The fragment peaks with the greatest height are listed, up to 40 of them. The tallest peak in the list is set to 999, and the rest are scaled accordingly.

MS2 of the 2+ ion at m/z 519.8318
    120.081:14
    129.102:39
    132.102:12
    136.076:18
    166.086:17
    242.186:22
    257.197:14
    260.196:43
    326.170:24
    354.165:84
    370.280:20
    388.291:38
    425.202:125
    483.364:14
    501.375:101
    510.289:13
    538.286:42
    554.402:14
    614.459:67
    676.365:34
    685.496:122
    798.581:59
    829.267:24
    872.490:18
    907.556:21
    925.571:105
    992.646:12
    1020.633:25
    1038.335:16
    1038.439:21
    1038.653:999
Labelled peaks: y1 +L (132.102); y2 +K (260.196); y3 +K (388.291); y4 +L (501.375); y5 +I (614.459); y6 +A (685.496); y7 +I (798.581); b3 +[-17.0265]-QEI (354.165); b4 +A (425.202); b5 +I (538.286); b8 +LKK (907.556); y2-H2O (242.186); y3-H2O (370.280); y4-H2O (483.364); a3 (326.170); a5 (510.289); p (1038.653)
Ranked matches:
- [-17.0265]-QEIAILKKL (confidence 0.99)
PTMs: cyclisation to pyroglutamate on the N-terminus | Molecular formula: C49H87N11O13 | Error: +0.5 ppm | Explained intensity: 83% | Bond coverage: 7 of 8 | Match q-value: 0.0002 | Measured neutral mass: 1037.649 Da

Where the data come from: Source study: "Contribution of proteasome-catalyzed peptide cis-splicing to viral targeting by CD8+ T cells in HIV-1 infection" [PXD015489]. organism=Homo sapiens. The sample: strain: C8166; material: T cell line cells; treatment: uninfected; extract: HLA class I-bound peptides (W6/32 immunoprecipitation). Digestion: none; peptides measured without protease treatment. MS used: Orbitrap Fusion Lumos.